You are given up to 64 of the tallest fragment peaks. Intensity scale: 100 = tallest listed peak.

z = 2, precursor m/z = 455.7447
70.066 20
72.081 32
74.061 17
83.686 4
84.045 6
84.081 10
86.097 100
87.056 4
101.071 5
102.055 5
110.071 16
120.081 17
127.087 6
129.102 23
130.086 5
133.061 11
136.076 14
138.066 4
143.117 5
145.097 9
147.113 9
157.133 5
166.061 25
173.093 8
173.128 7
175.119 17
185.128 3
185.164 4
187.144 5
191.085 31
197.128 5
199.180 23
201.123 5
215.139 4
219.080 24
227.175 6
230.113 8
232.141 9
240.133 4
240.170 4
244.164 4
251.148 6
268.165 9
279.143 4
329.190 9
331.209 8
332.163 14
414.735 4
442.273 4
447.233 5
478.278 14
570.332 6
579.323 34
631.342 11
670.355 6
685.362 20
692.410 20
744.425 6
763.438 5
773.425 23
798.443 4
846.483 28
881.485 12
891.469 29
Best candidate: M[+15.9949]ALTFVGR 99%
PTMs: oxidation on M1; Monoisotopic mass: 909.4742 Da; Mass error: +0.7 ppm; Bonds covered: 6 of 7; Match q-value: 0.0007; Measured neutral mass: 909.475 Da; Stretches of unproven order: M1-A2
What each peak is:
m/z 72.081: imm V
m/z 74.061: imm T
m/z 86.097: imm L/I
m/z 120.081: imm F
m/z 157.133: AL-CO internal
m/z 175.119: y1
m/z 185.128: AL internal
m/z 187.144: LT-CO internal
m/z 191.085: a2
m/z 197.128: LT-H2O internal
m/z 215.139: LT internal
m/z 219.080: b2
m/z 232.141: y2
m/z 268.165: b3-CH4SO
m/z 331.209: y3
m/z 332.163: b3
m/z 447.233: prec-NH3²⁺
m/z 478.278: y4
m/z 579.323: y5
m/z 692.410: y6

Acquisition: The sample was obtained from Arabidopsis thaliana. Recorded for this sample: strain: Col-0; material: root; treatment: biotin 150 µM, 1 h; extract: streptavidin pull-down of biotinylated proteins. Proteins were cut into peptides with trypsin. The spectra were recorded on Q Exactive HF. Multiply charged fragments may be listed at their singly charged m/z, since the data were charge-deconvoluted.